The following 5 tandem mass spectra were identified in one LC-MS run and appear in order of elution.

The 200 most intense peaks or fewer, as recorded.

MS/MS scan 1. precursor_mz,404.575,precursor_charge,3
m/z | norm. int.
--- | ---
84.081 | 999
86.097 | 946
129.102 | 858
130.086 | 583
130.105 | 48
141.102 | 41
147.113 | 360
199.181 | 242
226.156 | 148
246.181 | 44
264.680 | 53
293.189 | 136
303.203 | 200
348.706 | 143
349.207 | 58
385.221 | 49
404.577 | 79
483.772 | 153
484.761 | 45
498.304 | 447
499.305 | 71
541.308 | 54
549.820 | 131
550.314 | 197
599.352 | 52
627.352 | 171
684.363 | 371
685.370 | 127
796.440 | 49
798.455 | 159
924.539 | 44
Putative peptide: IIRDEGPKGVK
Certainty: high
Other possibilities: none
Calculated mass: 1210.7034 Da
Fragment assignments: 84.081: Imm-K-NH3; 86.097: Imm-L/I; 129.102: y1-H2O; 130.086: y1-NH3; 498.304: b4; 684.363: b6; 147.113: y1; 199.181: a2; 303.203: y3; 627.352: b5; 483.772: b9++; 226.156: internal PK; 348.706: y7-H2O++; 293.189: y6++; 549.820: y10++; 685.370: b6 isotope; 404.577: precursor+++; 499.305: b4 isotope; 349.207: y7-H2O++ isotope; 541.308: y10-NH3++; 264.680: y5++; 599.352: a5; 385.221: internal IRD; 130.105: y1-H2O isotope; 484.761: y9-NH3++; 246.181: y2

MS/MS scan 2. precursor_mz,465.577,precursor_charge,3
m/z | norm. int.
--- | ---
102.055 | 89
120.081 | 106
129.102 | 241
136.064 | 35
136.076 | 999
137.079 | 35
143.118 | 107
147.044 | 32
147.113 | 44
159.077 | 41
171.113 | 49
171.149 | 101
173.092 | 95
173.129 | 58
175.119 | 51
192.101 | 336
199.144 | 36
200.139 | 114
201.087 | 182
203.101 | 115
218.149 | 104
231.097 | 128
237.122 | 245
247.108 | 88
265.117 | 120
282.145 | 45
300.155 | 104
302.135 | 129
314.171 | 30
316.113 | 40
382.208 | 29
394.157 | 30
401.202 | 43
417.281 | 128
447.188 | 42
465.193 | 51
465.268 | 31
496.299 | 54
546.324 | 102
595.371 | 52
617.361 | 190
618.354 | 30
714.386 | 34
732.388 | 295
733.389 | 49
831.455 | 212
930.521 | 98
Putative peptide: YTEAVVDAEAKAK
Certainty: high
Other possibilities: none
Calculated mass: 1393.7089 Da
Fragment assignments: 136.076: Imm-Y; 732.388: y7; 237.122: a2; 129.102: y1-H2O; 831.455: y8; 617.361: y6; 201.087: internal EA; 302.135: internal TEA; 417.281: y4; 231.097: internal TE; 265.117: b2; 203.101: internal TE-CO; 200.139: y2-H2O; 143.118: internal AV-CO; 218.149: y2; 300.155: internal EAV; 546.324: y5; 171.149: internal VV-CO; 930.521: y9; 173.092: internal EA-CO; 102.055: Imm-E; 247.108: b2-H2O; 171.113: internal AV; 733.389: y7 isotope; 282.145: internal EAV-H2O; 147.113: y1; 401.202: internal TEAV; 447.188: b4-H2O; 316.113: internal DAE; 199.144: internal VV; 137.079: Imm-Y isotope; 714.386: y7-H2O; 394.157: b3; 314.171: internal VVD

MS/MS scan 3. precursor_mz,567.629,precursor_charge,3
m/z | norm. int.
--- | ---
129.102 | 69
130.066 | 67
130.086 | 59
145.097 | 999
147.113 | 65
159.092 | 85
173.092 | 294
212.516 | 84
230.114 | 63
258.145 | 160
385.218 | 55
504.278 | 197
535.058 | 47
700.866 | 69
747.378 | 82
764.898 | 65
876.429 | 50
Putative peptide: TAQVRPATEGWTQQK
Certainty: fairly high
Other possibilities: none
Calculated mass: 1699.8642 Da
Fragment assignments: 145.097: a2; 173.092: b2; 504.278: y4; 258.145: y2-NH3; 159.092: Imm-W; 747.378: y6; 700.866: y12++; 129.102: y1-H2O; 764.898: y13++; 147.113: y1; 230.114: internal TQ; 130.086: y1-NH3; 385.218: y3-H2O; 876.429: y7

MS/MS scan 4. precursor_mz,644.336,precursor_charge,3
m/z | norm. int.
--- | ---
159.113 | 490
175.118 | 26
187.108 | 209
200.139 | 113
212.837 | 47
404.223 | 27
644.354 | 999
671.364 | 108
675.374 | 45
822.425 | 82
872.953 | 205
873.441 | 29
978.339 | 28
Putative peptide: SVTGSGTPGQRLDSAIATGR
Certainty: fairly high
Other possibilities: none
Calculated mass: 1929.9868 Da
Fragment assignments: 159.113: a2; 187.108: b2; 872.953: y18++; 671.364: y13++; 822.425: y17++; 675.374: y7; 404.223: y4; 175.118: y1

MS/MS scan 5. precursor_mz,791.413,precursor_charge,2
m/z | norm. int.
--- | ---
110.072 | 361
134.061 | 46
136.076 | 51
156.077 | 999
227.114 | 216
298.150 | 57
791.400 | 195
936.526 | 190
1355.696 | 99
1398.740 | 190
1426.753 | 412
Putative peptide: GRIPAQVVDAYNAAH
Certainty: fairly high
Other possibilities: none
Calculated mass: 1580.8059 Da
Fragment assignments: 156.077: y1; 1426.753: b14; 110.072: Imm-H; 227.114: y2; 1398.740: a14; 936.526: b9; 1355.696: b13; 298.150: y3; 136.076: Imm-Y

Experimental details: The sample derives from Microbacterium sp. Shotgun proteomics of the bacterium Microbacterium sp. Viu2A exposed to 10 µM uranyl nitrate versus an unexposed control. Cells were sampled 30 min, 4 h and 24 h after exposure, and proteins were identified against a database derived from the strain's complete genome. Sample details: strain: Viu2A. The digesting enzyme was trypsin. Run on Q Exactive HF.